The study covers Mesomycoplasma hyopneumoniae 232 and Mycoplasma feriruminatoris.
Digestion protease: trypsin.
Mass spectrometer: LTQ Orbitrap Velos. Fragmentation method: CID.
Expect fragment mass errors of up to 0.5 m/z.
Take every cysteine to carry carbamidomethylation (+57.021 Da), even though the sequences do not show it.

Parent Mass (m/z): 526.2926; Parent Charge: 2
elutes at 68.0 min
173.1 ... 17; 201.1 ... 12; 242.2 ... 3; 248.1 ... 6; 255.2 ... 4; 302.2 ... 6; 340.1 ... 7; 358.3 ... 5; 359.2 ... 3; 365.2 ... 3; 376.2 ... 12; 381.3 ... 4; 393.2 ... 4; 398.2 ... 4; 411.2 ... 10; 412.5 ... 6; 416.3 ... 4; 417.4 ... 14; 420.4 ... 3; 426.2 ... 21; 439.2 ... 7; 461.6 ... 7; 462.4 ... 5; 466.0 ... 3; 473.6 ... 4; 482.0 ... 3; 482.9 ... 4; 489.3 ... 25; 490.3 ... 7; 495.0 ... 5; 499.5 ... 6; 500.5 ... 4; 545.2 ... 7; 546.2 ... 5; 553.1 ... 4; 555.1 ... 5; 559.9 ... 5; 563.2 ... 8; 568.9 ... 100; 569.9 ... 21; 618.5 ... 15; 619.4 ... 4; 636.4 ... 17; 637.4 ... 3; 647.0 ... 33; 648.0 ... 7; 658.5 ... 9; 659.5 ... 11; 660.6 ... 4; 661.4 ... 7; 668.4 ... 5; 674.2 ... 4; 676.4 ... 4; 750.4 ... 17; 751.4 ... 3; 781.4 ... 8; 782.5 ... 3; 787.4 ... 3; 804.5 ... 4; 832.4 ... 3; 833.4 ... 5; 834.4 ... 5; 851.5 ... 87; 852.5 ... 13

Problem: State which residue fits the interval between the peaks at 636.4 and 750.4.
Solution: Difference 114.0, in line with asparagine (N) (residue mass 114.0).

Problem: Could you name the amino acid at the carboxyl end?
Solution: K = lysine.

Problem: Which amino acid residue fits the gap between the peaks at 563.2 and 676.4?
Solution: Observed 113.2, residue mass 113.1, matched to leucine or isoleucine (L/I).

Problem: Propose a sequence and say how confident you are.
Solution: SITNFLQTK
Estimated confidence: near certain, 99%
Other candidates: none

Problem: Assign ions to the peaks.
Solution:
m/z 248.1: y2
m/z 376.2: y3
m/z 489.3: y4
m/z 636.4: y5
m/z 750.4: y6
m/z 851.5: y7
m/z 426.2: y7++
m/z 201.1: b2
m/z 302.2: b3
m/z 416.3: b4
m/z 563.2: b5
m/z 676.4: b6
m/z 804.5: b7
m/z 358.3: y3-H2O
m/z 833.4: y7-H2O
m/z 417.4: y7-H2O++
m/z 398.2: b4-H2O
m/z 545.2: b5-H2O
m/z 658.5: b6-H2O
m/z 787.4: b7-NH3
m/z 173.1: a2
m/z 490.3: y4 13C
m/z 637.4: y5 13C
m/z 751.4: y6 13C
m/z 852.5: y7 13C